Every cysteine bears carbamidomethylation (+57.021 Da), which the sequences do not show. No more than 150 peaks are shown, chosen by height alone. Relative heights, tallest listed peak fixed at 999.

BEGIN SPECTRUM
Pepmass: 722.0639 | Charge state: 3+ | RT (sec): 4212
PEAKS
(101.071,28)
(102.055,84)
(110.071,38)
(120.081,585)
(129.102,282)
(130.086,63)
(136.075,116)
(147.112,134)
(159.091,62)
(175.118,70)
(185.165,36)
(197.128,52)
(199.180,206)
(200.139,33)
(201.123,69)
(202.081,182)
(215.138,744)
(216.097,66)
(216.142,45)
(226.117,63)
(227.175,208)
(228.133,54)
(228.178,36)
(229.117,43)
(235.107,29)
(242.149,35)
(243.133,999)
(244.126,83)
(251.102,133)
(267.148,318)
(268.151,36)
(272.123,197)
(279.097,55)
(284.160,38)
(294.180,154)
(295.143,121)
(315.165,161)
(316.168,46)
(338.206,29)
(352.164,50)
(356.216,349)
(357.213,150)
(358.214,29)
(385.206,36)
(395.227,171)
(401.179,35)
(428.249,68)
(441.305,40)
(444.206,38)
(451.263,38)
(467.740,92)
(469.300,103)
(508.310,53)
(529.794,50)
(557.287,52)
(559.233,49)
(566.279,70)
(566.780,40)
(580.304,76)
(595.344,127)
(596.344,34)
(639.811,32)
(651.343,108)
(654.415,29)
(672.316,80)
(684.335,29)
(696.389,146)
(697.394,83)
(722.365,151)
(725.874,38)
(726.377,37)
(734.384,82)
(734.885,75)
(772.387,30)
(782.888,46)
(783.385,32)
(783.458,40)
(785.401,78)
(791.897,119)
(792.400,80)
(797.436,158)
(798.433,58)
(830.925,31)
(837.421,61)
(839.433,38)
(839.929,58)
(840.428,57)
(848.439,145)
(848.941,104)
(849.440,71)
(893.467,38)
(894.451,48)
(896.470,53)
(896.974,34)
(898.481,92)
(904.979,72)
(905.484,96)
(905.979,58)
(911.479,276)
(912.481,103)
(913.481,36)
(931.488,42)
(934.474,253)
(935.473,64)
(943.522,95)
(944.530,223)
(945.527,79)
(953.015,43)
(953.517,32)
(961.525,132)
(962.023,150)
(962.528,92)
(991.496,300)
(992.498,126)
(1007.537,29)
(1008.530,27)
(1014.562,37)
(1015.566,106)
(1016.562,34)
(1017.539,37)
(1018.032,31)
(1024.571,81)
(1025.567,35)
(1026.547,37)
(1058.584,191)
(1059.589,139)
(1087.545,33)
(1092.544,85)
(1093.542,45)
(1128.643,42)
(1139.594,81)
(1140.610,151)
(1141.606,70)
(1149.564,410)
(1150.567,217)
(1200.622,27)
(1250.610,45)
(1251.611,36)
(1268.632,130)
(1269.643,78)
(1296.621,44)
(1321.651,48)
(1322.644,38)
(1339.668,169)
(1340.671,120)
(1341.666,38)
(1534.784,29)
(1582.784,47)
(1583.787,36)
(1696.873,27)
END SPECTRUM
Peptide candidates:
  LELLIDKAEDLNTTSLTFK - 0.99
Modifications: none | Molecular formula: C97H162N22O33 | Monoisotopic mass: 2163.1675 Da | Precursor mass error: +1.1 ppm | Backbone bonds with an ion: 17 of 18 | Stretches of unproven order: L1-E2
Assignments: 102.055 (imm E); 120.081 (imm F); 129.102 (y1-H2O); 130.086 (y1-NH3); 147.112 (y1); 199.180 (internal LL-CO); 200.139 (internal KA); 201.123 (internal SL); 215.138 (a2); 216.097 (internal NT); 216.142 (a2 M+1); 227.175 (internal LL); 228.133 (internal LN); 228.178 (internal LL M+1); 229.117 (internal ID); 243.133 (b2); 294.180 (y2); 315.165 (internal DKA); 316.168 (internal DKA M+1); 338.206 (b3-H2O); 356.216 (b3); 357.213 (internal IDK); 358.214 (internal IDK M+1); 395.227 (y3); 428.249 (internal IDKA); 441.305 (a4); 444.206 (internal DKAE); 469.300 (b4); 508.310 (y4); 595.344 (y5); 596.344 (y5 M+1); 696.389 (y6); 697.394 (y6 M+1); 725.874 (y13-NH3^2); 726.377 (y13-NH3^2 M+1); 734.384 (y13^2); 734.885 (y13^2 M+1); 782.888 (y14-H2O^2); 783.385 (y14-H2O^2 M+1); 791.897 (y14^2); 792.400 (y14^2 M+1); 797.436 (y7); 798.433 (y7 M+1); 839.433 (y15-H2O^2); 839.929 (y15-NH3^2); 840.428 (y15-NH3^2 M+1); 848.439 (y15^2); 848.941 (y15^2 M+1); 849.440 (y15^2 M+2); 893.467 (y8-H2O); 894.451 (y8-NH3); 896.470 (y16-NH3^2); 896.974 (y16-NH3^2 M+1); 904.979 (y16^2); 905.484 (y16^2 M+1); 905.979 (y16^2 M+2); 911.479 (y8); 912.481 (y8 M+1); 913.481 (y8 M+2); 953.015 (y17-NH3^2); 953.517 (y17-NH3^2 M+1); 961.525 (y17^2); 962.023 (y17^2 M+1); 962.528 (y17^2 M+2); 1007.537 (y9-NH3); 1017.539 (y18-NH3^2); 1018.032 (y18-NH3^2 M+1); 1024.571 (y9); 1025.567 (y9 M+1); 1139.594 (y10); 1140.610 (b10); 1141.606 (b10 M+1); 1250.610 (y11-H2O); 1251.611 (y11-H2O M+1); 1268.632 (y11); 1269.643 (y11 M+1); 1321.651 (y12-H2O); 1322.644 (y12-H2O M+1); 1339.668 (y12); 1340.671 (y12 M+1); 1341.666 (y12 M+2); 1582.784 (y14); 1583.787 (y14 M+1)

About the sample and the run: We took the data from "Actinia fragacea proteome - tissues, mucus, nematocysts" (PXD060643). The sample originates from Actinia fragacea. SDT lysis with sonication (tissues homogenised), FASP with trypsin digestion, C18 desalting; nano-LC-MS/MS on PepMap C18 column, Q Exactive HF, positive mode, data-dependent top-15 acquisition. Sample details: material: nematocysts; extract: SDT buffer protein extract, trypsin digest. Digestion of the proteins employed trypsin. The data come from Q Exactive HF.